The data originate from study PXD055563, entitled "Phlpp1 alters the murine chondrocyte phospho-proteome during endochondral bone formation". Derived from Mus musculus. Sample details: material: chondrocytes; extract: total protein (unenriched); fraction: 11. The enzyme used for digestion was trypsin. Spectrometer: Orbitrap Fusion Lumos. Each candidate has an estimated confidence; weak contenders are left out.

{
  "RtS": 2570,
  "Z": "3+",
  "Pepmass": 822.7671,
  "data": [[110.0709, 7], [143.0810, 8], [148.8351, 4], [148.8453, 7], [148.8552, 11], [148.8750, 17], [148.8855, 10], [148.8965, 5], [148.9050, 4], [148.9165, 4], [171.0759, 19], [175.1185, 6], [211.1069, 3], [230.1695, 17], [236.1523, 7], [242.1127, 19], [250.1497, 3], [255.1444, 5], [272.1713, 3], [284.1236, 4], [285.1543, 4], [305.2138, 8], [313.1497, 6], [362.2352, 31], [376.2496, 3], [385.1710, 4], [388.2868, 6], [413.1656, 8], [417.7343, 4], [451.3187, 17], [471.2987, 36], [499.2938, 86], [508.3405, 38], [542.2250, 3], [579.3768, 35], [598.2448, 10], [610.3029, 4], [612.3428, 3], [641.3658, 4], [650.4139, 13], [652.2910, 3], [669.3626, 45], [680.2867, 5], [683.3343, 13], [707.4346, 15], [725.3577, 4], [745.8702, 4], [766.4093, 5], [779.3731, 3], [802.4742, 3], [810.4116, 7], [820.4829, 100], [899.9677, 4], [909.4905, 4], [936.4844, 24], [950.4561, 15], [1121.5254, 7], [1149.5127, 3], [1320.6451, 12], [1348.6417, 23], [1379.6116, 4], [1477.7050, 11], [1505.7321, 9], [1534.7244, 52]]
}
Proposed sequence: [TMTpro]-GHP[Oxidation]GPP[Oxidation]GP[Oxidation]P[Oxidation]GEQGLP[Oxidation]GAAGK[TMTpro] (confidence 0.75)
Measured neutral mass: 2465.279 Da
Peaks accounted for: 451.3187 y1, 508.3405 y2, 579.3768 y3, 650.4139 y4, 707.4346 y5, 820.4829 y6, 362.2352 b1, 499.2938 b2, 250.1497 b2^2, 612.3428 b3, 669.3626 b4, 766.4093 b5, 936.4844 b7, 610.3029 b10^2, 1348.6417 b11, 471.2987 a2, 641.3658 a4, 1320.6451 a11, 143.0810 int. AA, 171.0759 int. P[Oxidation]G, 211.1069 int. PP[Oxidation], 242.1127 int. P[Oxidation]GA, 284.1236 int. P[Oxidation]GP[Oxidation], 313.1497 int. P[Oxidation]GAA, 413.1656 int. P[Oxidation]P[Oxidation]GE, 598.2448 int. P[Oxidation]P[Oxidation]GEQG, 110.0709 imm H, 305.2138 whole tag